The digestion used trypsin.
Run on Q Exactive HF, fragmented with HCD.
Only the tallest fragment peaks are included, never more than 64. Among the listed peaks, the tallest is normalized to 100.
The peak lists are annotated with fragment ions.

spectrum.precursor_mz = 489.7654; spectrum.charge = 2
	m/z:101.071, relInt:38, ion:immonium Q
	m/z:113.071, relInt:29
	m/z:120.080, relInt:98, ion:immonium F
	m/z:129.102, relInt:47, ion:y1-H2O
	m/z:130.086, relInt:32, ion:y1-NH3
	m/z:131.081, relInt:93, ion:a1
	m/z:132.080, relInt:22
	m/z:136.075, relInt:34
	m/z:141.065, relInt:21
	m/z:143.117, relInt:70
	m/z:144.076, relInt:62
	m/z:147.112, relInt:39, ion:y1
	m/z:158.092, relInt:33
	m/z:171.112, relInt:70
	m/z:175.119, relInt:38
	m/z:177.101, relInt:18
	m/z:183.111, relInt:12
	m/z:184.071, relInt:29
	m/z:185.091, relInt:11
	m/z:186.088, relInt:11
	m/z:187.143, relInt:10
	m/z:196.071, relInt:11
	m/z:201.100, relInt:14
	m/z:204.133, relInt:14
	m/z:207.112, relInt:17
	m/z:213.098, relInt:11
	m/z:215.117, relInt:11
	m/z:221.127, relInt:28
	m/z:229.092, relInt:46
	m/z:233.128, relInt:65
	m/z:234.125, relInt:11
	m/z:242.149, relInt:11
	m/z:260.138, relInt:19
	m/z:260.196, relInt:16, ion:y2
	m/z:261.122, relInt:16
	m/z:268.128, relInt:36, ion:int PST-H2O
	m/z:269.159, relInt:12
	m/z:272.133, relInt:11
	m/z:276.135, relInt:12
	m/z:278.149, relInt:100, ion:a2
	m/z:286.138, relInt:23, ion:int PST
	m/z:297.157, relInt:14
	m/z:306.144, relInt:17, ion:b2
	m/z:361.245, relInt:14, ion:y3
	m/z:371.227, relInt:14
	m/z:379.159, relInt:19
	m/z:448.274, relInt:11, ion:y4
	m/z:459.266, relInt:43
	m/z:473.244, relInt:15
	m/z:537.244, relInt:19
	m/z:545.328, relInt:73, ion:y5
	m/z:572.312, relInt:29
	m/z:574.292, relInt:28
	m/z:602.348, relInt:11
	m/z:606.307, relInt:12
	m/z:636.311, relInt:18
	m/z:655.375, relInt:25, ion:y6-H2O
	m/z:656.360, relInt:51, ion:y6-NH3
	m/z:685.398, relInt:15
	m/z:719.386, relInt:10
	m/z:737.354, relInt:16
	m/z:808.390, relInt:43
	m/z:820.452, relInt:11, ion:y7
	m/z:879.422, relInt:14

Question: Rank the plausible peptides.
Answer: (+57.02)-TFQPSTIK (0.85)

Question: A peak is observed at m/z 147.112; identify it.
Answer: The signal at m/z 147.112 is annotated y1: the last residue (K), charge 1+.

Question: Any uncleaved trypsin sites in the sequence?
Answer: Missed cleavages: none.